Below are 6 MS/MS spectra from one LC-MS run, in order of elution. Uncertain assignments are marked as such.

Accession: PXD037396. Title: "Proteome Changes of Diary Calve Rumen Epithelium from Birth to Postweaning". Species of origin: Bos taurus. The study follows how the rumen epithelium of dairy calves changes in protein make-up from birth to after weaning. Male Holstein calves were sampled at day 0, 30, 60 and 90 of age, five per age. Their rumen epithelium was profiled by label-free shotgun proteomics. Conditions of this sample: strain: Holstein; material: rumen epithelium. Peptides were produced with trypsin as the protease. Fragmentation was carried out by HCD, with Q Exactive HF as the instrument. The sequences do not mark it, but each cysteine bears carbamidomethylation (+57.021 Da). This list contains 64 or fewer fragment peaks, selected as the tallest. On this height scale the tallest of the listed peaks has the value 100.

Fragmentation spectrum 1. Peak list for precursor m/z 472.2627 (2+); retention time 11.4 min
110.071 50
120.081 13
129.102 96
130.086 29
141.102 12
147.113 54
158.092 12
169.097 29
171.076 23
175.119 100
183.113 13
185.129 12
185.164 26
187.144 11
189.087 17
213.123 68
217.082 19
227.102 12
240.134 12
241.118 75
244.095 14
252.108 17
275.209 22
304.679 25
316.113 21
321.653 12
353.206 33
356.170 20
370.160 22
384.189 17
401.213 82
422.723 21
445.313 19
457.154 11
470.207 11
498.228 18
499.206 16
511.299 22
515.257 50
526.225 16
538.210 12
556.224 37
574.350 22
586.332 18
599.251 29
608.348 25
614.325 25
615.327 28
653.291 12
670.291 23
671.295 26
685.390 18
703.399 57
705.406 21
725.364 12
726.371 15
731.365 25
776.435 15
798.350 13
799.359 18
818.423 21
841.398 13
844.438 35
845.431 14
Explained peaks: 129.102 y1-H2O, 130.086 y1-NH3, 147.113 y1, 213.123 a2, 241.118 b2, 275.209 y2, 316.113 int EEG, 370.160 b3, 445.313 y4, 499.206 b4, 538.210 b5-H2O, 556.224 b5, 574.350 y5, 685.390 y6-H2O, 703.399 y6, 818.423 y7
Candidate: [Delta:H(2)C(2)]-VDEEGLKK (confidence 0.75)

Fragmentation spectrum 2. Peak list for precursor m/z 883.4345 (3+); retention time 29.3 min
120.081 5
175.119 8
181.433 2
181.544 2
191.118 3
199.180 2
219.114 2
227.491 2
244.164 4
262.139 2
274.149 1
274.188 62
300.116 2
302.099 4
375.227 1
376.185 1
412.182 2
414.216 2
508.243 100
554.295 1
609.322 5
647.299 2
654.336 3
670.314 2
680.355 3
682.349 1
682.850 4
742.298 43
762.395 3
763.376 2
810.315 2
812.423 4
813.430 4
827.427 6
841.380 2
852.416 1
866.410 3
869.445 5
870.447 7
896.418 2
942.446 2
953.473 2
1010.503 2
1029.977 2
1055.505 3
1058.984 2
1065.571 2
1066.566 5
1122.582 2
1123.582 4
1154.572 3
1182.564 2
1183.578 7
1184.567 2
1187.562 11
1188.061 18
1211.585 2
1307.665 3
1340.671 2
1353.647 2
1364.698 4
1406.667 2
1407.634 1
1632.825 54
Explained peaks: 175.119 y1, 199.180 a2, 274.188 y2, 508.243 y8++, 647.299 y5, 742.298 int PRDEED, 1187.562 b22++, 1188.061 b22++ 13C, 1632.825 b16
Candidate: LLSVEEAEGPRPPAADPRDEEDVR isolated at M+1 (confidence 0.60)

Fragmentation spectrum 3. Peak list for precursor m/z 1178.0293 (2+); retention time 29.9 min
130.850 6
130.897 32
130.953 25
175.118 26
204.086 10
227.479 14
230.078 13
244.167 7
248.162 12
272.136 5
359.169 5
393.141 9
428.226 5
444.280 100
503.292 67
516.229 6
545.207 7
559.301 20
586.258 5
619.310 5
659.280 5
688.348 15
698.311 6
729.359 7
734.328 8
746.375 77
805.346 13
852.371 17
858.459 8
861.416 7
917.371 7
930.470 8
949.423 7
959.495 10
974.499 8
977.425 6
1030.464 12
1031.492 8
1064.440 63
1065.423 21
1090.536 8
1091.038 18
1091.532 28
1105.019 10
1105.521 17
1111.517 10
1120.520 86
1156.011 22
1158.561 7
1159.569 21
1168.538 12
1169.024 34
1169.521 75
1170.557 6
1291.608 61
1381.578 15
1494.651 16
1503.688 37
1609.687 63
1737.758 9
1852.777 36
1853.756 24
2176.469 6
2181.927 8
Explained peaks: 175.118 y1, 230.078 b2, 272.136 y2-NH3, 393.141 b3, 503.292 y4, 729.359 y6-NH3, 746.375 y6, 805.346 b14++, 852.371 b7, 861.416 y7, 949.423 b8, 974.499 y8, 977.425 b17++, 1064.440 b9, 1111.517 y19-H2O++, 1120.520 y19++, 1169.024 precursor-H2O++, 1169.521 precursor-NH3++, 1291.608 y11, 1381.578 b12, 1494.651 b13, 1503.688 y13, 1609.687 b14, 1737.758 b15, 1852.777 b16
Candidate: N[Deamidated]NYATMRPDSTEIDQDTINR (confidence 0.95)
Modified residues: deamidation on N1 | Chemical formula: C95H151N29O39S | Source protein: Collagen alpha-2(VI) chain (COL6A2, A0AAA9TXG2) | Protein's organism: Bos taurus

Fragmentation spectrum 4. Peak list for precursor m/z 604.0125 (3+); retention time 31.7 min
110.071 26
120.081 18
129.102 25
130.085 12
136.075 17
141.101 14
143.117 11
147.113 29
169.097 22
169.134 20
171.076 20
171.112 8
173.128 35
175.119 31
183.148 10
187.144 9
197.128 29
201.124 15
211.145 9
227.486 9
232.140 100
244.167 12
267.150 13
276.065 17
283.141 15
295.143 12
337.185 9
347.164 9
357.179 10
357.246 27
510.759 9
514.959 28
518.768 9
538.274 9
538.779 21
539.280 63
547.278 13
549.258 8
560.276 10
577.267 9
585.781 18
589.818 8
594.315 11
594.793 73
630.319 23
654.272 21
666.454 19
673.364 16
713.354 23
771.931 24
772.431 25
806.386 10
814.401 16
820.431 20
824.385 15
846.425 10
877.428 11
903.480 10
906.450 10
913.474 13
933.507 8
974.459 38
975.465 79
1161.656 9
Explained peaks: 110.071 imm(H), 129.102 y1-H2O, 130.085 y1-NH3, 147.113 y1, 169.134 a2, 197.128 b2, 357.246 y3, 514.959 y14+++, 666.454 y6, 771.931 y14++, 772.431 y14++ 13C, 906.450 b9, 1161.656 y10
Candidate: VPAPGQVQETHPVLPLK (confidence 0.85)
Modified residues: none | Chemical formula: C83H136N22O23 | Source protein: Involucrin (IVL, A0ABI0P6Q9) | Protein's organism: Bos taurus

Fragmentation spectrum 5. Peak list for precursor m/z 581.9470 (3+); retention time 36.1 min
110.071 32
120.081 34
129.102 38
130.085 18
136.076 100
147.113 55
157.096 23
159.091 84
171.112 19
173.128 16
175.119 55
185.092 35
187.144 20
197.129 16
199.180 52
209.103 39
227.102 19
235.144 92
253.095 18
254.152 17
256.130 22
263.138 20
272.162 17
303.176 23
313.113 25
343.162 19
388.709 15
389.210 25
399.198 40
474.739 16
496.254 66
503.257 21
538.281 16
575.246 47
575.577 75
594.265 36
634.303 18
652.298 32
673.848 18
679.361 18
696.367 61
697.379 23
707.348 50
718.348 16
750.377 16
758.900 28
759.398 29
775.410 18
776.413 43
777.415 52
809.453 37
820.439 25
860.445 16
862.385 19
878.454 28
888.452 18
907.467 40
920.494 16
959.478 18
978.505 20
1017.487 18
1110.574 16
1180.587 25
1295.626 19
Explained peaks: 110.071 imm(H), 129.102 y1-H2O, 130.085 y1-NH3, 136.076 imm(Y), 147.113 y1, 159.091 imm(W), 235.144 a2, 263.138 b2, 399.198 y3, 496.254 y4, 696.367 y6, 809.453 y7, 920.494 y8-NH3, 1180.587 y11, 1295.626 y12
Candidate: VYWDN[Deamidated]GAQIISPHDK (confidence 0.95)
Modified residues: deamidation on N5 | Chemical formula: C79H114N20O25 | Source protein: PGM2 protein (PGM2, A6QQ11) | Protein's organism: Bos taurus

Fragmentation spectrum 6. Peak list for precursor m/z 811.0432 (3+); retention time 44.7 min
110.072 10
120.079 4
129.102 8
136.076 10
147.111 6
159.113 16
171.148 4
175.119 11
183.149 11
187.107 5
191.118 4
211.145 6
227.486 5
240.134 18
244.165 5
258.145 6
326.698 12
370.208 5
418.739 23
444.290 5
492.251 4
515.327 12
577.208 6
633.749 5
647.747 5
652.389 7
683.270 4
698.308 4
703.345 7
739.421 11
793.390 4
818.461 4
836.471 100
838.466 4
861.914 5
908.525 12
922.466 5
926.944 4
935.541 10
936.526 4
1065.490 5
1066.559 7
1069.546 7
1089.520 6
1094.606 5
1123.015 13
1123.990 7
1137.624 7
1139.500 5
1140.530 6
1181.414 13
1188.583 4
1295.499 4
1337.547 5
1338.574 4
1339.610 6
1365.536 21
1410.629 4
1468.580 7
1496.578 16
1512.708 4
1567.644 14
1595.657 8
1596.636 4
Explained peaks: 110.072 imm(H), 136.076 imm(Y), 159.113 a2, 175.119 y1, 187.107 b2, 326.698 y6++, 418.739 y8++, 444.290 y4, 515.327 y5, 652.389 y6, 739.421 y7, 818.461 y8-H2O, 836.471 y8, 926.944 y16++, 935.541 y9, 1065.490 y18++, 1123.015 y19++, 1137.624 y11, 1181.414 b9, 1337.547 a11, 1365.536 b11, 1468.580 a12, 1496.578 b12, 1567.644 a13, 1595.657 b13
Candidate: SVDNYQECYLAMVPSHAVVAR + a sodium ion in place of a proton (+21.982 Da) (site open) (confidence 0.90)
Source protein: Serotransferrin (TF, A0AAA9U1B9) | Protein's organism: Bos taurus